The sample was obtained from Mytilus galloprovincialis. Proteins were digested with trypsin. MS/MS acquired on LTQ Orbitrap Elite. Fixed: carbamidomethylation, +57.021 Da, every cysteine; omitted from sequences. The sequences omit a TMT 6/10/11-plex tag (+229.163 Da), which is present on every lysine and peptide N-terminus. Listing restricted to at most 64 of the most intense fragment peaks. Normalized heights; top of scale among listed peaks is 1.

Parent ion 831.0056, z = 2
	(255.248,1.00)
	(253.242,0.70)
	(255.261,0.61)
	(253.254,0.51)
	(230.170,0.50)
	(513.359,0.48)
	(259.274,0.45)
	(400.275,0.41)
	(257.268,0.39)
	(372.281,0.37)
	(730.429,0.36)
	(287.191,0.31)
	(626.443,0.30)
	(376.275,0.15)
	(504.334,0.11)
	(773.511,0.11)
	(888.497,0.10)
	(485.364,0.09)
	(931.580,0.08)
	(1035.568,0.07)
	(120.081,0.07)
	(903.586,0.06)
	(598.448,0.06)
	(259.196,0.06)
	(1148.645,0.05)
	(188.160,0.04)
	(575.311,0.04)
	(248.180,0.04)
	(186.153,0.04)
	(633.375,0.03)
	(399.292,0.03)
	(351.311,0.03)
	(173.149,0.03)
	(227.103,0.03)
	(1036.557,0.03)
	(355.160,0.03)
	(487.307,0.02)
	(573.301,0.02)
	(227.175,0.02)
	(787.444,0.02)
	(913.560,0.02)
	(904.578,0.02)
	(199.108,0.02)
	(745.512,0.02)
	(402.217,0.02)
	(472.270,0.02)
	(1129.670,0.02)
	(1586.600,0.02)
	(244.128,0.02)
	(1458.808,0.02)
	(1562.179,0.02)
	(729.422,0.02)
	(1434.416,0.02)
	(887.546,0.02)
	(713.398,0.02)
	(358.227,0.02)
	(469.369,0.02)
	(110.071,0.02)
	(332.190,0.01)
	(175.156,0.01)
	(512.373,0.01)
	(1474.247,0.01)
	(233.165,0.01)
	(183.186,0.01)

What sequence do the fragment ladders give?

The 2+ precursor ion, m/z 831.0056, has neutral mass 1659.997 Da.

Series: y; read from: C-terminus; start: water plus a proton (19.018):
y1 376.275: +357.257 = K(+229.16)
y2 504.334: +128.059 = Q
y3 633.375: +129.041 = E
y4 730.429: +97.054 = P
y6 888.497: +158.068 = a gap, perhaps A + S, or G + T
y7 1035.568: +147.071 = F
y8 1148.645: +113.077 = L/I
Delta (MH+ - last y): 512.36 = residues not identified by this step

Here is the b series, read from the N-terminus and starting from a proton (1.007):
b1 287.191: +286.184 = G with the terminal +229.16
b2 400.275: +113.084 = L/I
b3 513.359: +113.084 = L/I
b4 626.443: +113.084 = L/I
b5 773.511: +147.068 = F
b7 931.580: +158.069 = a gap, perhaps A + S, or G + T

These steps get as far as GLLLF{158.069}PEQK, leaving the gaps open. Each L may be isoleucine.

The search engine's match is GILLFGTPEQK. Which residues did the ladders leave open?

GT weighs 158.069, for the gap of 158.069.
Calculated mass 1659.997 Da; observed 1659.997 Da.

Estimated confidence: almost certain
Marked peaks:
230.170 → intact tag
513.359 → b3
400.275 → b2
372.281 → a2
730.429 → y4
287.191 → b1
626.443 → b4
376.275 → y1
504.334 → y2
773.511 → b5
888.497 → y6
485.364 → a3
931.580 → b7
1035.568 → y7
120.081 → immonium F
903.586 → a7
598.448 → a4
259.196 → a1
1148.645 → y8
633.375 → y3
355.160 → PEQ internal
487.307 → y2-17
745.512 → a5
713.398 → y4-17